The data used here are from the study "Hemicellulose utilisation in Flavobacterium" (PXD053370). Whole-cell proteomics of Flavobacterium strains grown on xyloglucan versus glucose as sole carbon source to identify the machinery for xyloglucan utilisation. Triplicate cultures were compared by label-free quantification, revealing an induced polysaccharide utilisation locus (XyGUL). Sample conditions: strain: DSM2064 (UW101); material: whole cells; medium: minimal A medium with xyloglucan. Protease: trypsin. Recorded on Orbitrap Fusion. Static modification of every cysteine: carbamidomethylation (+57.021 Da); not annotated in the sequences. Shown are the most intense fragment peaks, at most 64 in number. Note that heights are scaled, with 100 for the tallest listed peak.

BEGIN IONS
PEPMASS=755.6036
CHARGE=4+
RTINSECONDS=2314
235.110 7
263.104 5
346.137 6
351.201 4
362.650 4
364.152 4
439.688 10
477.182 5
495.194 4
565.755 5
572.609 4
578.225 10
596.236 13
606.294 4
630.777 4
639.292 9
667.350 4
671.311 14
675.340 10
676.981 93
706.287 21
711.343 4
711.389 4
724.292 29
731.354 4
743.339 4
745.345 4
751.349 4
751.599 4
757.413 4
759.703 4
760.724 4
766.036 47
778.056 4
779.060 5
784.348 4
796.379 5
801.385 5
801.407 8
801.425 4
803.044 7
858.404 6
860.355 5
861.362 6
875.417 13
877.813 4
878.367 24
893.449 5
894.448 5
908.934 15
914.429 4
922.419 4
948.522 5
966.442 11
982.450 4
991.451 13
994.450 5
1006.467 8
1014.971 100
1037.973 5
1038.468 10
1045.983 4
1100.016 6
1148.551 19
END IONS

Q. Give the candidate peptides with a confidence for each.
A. N(+0.98)FTMTQPGLPDTNIQDHSGYLQFEHK (prob. 98%)

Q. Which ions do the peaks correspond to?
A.
mz,ion
235.11,a2
263.10,b2
346.14,b3-H2O
364.15,b3
477.18,b4-H2O
495.19,b4
572.61,y14+++
578.23,b5-H2O
596.24,b5
606.29,y15+++
671.31,y5-NH3
676.98,y17+++
706.29,b6-H2O
724.29,b6
751.35,prec-NH3++++
751.60,prec-NH3++++ 13C
766.04,y20+++
801.39,y13++
801.43,y6
858.40,y14++
860.36,b8-H2O
878.37,b8
908.93,y15++
966.44,y16++
991.45,b9
1006.47,y17-NH3++
1014.97,y17++
1100.02,y19++
1148.55,y20++

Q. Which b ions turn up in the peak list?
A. b2, b3, b4, b5, b6, b8 and b9.

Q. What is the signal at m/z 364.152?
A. That peak, m/z 364.152, is b3: the first 3 residues (NFT), charge 1+.

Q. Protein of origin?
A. Iron complex outermembrane recepter protein (SAMN02927916_2387, A0ABY0LU57, Flavobacterium anhuiense), residues 349 to 374 (not unique: other genes encoding it, 2).